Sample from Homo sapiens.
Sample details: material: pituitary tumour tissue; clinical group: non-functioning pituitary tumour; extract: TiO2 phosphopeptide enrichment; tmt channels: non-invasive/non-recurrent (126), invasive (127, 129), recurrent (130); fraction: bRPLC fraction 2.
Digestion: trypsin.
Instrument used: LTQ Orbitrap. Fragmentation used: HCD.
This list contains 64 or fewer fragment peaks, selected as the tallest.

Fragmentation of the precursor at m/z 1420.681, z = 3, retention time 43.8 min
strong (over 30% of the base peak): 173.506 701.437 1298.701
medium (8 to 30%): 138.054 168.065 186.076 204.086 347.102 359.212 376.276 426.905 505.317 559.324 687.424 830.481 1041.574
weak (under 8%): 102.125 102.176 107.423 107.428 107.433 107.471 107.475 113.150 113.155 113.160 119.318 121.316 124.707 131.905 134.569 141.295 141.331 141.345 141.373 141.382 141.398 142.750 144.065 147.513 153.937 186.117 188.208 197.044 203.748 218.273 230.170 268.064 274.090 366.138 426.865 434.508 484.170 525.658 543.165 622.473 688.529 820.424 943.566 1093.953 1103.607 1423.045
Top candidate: EVTK[TMT6plex]GPAESPDEGITTTEGEGEC[Carbamidomethyl]EQTPEELEPVEK[TMT6plex] (probable)
Mods: a TMT 6/10/11-plex tag on K4, carbamidomethylation on C23 and a TMT 6/10/11-plex tag on K35; Elemental formula: C173[13C]8H289N41[15N]2O72S; Theoretical neutral mass: 4259.0204 Da; Explained intensity: 43%; From protein: Microtubule-associated protein 1B (MAP1B, P46821); Residues: 883-917; Order not shown by the fragments: E1-K4, G5-E8, S9-I14, T15-T26, P27-E29, P32-V33
Peaks accounted for:
y4 701.437
y9 1298.701
y1 376.276
y2 505.317
y5 830.481
b4 687.424
b8 1041.574
internal GEC[Carbamidomethyl] 347.102
cleaved tag 230.170
y6 943.566
b14^2 820.424